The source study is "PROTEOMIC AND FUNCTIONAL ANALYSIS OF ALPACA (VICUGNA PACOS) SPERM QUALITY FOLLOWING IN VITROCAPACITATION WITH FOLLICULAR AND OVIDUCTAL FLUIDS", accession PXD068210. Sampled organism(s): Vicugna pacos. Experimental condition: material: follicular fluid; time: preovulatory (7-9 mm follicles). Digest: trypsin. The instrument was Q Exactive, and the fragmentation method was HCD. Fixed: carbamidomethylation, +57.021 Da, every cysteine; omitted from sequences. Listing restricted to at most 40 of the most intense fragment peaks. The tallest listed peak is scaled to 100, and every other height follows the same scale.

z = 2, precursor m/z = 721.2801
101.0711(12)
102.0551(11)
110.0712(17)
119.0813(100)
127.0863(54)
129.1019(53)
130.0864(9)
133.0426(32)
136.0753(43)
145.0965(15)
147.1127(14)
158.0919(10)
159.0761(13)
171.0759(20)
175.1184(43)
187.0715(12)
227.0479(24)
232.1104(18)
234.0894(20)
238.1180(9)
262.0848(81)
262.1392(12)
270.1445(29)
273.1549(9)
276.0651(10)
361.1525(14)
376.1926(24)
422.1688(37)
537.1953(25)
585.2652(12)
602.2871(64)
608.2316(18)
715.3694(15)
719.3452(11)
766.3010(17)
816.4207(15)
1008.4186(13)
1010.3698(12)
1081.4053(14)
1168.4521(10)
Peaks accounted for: y1 +K at 147.1127 | y2 +D at 262.1392 | y3 +C at 422.1688 | y4 +D at 537.1953 | y5 +A at 608.2316 | y7 +SA at 766.3010 | y9 +DE at 1010.3698 | y10 +A at 1081.4053 | b2 +TC at 262.0848 | b3 +V at 361.1525 | y1-H2O at 129.1019 | y1-NH3 at 130.0864 | a2 at 234.0894 | Imm-E at 102.0551 | Imm-C(cam) at 133.0426
Sequence: TCVADESAADCDK
Chance of being right: 99%
Mods: only the fixed ones
Chemical formula: C54H88N16O26S2
Mass error: -2.8 ppm
Share of listed intensity explained: 38%
Bonds covered: 9 of 12
Protein: Albumin (ALB, A0A6I9IHM8)
Protein positions: 76-88
Measured neutral mass: 1440.546 Da